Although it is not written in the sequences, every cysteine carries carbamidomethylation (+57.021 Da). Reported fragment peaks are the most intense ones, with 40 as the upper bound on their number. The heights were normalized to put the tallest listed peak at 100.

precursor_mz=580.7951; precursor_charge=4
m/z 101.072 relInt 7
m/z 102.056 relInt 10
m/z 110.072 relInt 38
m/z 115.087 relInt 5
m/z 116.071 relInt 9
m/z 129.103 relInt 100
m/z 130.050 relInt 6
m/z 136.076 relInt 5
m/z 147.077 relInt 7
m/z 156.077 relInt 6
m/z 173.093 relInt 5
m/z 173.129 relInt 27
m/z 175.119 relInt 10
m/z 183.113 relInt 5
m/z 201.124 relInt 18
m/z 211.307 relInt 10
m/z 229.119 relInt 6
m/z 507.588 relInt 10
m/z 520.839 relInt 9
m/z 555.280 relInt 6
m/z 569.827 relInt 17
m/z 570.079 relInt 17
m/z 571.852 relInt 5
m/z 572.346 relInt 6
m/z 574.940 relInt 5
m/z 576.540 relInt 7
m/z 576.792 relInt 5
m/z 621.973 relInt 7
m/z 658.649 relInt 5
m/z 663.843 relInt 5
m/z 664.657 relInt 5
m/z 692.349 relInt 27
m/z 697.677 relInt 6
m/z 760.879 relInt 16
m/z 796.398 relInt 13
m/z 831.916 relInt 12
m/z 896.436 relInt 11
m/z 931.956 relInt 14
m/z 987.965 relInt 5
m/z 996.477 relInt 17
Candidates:
#1 KTVEAEAAHGTVTRHYREHQ 0.99
PTMs: none
Theoretical neutral mass: 2319.1468 Da
Bond coverage: 10 of 19
Neutral mass: 2319.151 Da
Order not shown by the fragments: K1-T2, T11-H19
Fragment ions: 110.072 imm. H, 173.129 int. TV-CO, 692.349 y_11++, 201.124 int. TV, 996.477 y_17++, 760.879 y_12++, 931.956 y_16++, 796.398 y_13++, 831.916 y_14++, 896.436 y_15++, 507.588 y_12+++, 102.056 imm. E, 147.077 y_1, 101.072 imm. Q, 576.540 precursor-NH3++++, 229.119 int. VE, 130.050 y_1-NH3, 697.677 y_18+++, 183.113 int. TV-H2O, 664.657 y_17+++, 136.076 imm. Y, 663.843 y_10++, 987.965 y_17-NH3++, 576.792 precursor-NH3++++ isotope

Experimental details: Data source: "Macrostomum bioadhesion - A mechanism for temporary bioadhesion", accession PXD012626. The sample material stems from Macrostomum lignano. Sample conditions: strain: DV1; material: tail tissue; extract: deglycosylated. Proteolytic enzyme: Lys-N. The fragmentation method was HCD, and the measurements were made on Q Exactive.